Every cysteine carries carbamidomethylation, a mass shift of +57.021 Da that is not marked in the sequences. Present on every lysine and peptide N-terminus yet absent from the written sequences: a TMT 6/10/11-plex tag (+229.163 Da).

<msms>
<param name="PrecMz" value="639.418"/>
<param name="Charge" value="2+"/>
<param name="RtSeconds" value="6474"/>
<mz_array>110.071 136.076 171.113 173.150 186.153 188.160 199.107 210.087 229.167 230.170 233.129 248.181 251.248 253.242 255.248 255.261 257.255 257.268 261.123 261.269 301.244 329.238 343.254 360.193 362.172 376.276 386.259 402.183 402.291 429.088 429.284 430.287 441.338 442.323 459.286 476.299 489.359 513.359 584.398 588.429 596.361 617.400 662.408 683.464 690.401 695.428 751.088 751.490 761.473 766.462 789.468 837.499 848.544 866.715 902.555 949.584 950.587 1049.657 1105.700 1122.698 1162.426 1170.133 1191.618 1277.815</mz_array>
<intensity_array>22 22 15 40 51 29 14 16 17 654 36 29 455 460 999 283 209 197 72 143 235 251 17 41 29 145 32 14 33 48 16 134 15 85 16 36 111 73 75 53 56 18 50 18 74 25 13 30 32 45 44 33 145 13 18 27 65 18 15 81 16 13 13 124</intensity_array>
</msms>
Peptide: VTPYVLK
Probability: 0.99
Molecular formula: C56[13C]8H106N10[15N]2O14
Explained intensity: 36%
Backbone bonds with an ion: 6 of 6
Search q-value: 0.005
Organism: Cyprinodon variegatus
Residues whose order the peaks leave open: none
Matched peaks: 230.170 whole tag, 329.238 b1, 301.244 a1, 848.544 y5, 376.276 y1, 430.287 b2, 1277.815 parent, 489.359 y2, 690.401 b4, 588.429 y3, 662.408 a4, 789.468 b5, 360.193 PYV internal, 402.291 a2, 761.473 a5, 751.490 y4, 362.172 TPY internal, 949.584 y6, 136.076 imm. Y, 902.555 b6

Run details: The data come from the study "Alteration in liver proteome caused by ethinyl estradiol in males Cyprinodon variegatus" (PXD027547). Origin (species): Cyprinodon variegatus. Experimental condition: run type: fraction series; material: liver; sex: male; TMT mix: 5 ethinyl estradiol 100 ng/L pools and 5 solvent control (DMSO) pools; time: 7 days exposure. enzyme=trypsin. Recorded on LTQ Orbitrap Elite.